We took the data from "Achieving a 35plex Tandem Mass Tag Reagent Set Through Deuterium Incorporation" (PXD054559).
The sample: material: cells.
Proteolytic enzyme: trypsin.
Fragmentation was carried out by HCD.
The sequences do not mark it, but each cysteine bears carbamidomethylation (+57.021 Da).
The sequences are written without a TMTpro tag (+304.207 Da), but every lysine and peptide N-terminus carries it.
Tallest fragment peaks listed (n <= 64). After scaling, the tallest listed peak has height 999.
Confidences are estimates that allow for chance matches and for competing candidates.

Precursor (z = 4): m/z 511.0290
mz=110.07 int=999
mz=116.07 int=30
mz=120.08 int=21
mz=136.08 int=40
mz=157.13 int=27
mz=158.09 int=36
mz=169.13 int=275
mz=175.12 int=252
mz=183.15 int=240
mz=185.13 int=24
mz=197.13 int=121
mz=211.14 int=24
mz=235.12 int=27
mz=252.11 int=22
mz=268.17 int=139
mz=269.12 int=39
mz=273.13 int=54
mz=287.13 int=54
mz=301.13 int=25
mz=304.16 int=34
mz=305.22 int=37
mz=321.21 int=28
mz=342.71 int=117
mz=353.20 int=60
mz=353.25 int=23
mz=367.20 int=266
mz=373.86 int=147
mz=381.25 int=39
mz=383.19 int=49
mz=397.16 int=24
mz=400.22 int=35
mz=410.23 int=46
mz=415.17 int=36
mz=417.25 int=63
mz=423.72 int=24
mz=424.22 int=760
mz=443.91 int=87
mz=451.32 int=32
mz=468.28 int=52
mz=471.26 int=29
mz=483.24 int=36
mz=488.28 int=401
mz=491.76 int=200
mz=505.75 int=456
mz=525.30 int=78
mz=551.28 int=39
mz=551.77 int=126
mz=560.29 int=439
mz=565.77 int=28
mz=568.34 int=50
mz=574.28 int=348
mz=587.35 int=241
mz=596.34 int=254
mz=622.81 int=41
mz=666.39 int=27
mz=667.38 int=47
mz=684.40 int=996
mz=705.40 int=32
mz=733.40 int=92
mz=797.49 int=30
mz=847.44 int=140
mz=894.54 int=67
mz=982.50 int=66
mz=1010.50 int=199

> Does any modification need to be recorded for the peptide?
Nope.

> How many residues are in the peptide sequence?
Residues: 15.

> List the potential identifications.
* YGAHNYHPLPVALER 99%

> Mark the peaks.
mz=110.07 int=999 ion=H immonium
mz=116.07 int=30 ion=?
mz=120.08 int=21 ion=?
mz=136.08 int=40 ion=Y immonium
mz=157.13 int=27 ion=internal-AL-CO
mz=158.09 int=36 ion=y1-NH3+
mz=169.13 int=275 ion=internal-PV-CO
mz=175.12 int=252 ion=y1+
mz=183.15 int=240 ion=internal-PL-CO
mz=185.13 int=24 ion=internal-AL
mz=197.13 int=121 ion=internal-PV
mz=211.14 int=24 ion=internal-PL
mz=235.12 int=27 ion=internal-HP
mz=252.11 int=22 ion=internal-HN
mz=268.17 int=139 ion=internal-PVA
mz=269.12 int=39 ion=?
mz=273.13 int=54 ion=internal-YH-CO
mz=287.13 int=54 ion=y2-NH3+
mz=301.13 int=25 ion=internal-YH
mz=304.16 int=34 ion=y2+
mz=305.22 int=37 ion=intact tag
mz=321.21 int=28 ion=?
mz=342.71 int=117 ion=y6++
mz=353.20 int=60 ion=?
mz=353.25 int=23 ion=?
mz=367.20 int=266 ion=b4++
mz=373.86 int=147 ion=?
mz=381.25 int=39 ion=internal-LPVA
mz=383.19 int=49 ion=b7+++
mz=397.16 int=24 ion=?
mz=400.22 int=35 ion=y3-NH3+
mz=410.23 int=46 ion=?
mz=415.17 int=36 ion=internal-HNY
mz=417.25 int=63 ion=y3+
mz=423.72 int=24 ion=?
mz=424.22 int=760 ion=b5++
mz=443.91 int=87 ion=?
mz=451.32 int=32 ion=?
mz=468.28 int=52 ion=b1+
mz=471.26 int=29 ion=y4-NH3+
mz=483.24 int=36 ion=?
mz=488.28 int=401 ion=y4+
mz=491.76 int=200 ion=?
mz=505.75 int=456 ion=b6++
mz=525.30 int=78 ion=b2+
mz=551.28 int=39 ion=?
mz=551.77 int=126 ion=?
mz=560.29 int=439 ion=?
mz=565.77 int=28 ion=b7-NH3++
mz=568.34 int=50 ion=a3+
mz=574.28 int=348 ion=b7++
mz=587.35 int=241 ion=y5+
mz=596.34 int=254 ion=b3+
mz=622.81 int=41 ion=b8++
mz=666.39 int=27 ion=y6-H2O+
mz=667.38 int=47 ion=y6-NH3+
mz=684.40 int=996 ion=y6+
mz=705.40 int=32 ion=a4+
mz=733.40 int=92 ion=b4+
mz=797.49 int=30 ion=y7+
mz=847.44 int=140 ion=b5+
mz=894.54 int=67 ion=y8+
mz=982.50 int=66 ion=a6+
mz=1010.50 int=199 ion=b6+